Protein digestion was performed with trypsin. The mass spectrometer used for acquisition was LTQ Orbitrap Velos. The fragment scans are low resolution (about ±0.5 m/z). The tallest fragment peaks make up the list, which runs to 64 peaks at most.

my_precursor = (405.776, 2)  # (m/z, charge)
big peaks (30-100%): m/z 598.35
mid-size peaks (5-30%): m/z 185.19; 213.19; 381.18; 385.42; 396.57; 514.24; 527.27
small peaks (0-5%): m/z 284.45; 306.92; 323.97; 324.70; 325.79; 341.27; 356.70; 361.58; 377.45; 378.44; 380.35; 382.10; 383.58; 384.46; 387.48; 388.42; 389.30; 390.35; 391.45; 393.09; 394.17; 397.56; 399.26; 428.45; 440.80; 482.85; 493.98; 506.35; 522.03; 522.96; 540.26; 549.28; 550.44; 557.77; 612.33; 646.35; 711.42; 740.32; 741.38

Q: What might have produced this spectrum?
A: VLAVPAIK
Reliability: highly likely

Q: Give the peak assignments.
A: 185.19 -> a2, 213.19 -> b2, 396.57 -> prec-H2O++, 428.45 -> y4, 527.27 -> y5, 598.35 -> y6, 711.42 -> y7

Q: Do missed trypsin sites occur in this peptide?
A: None present.

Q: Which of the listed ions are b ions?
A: b2.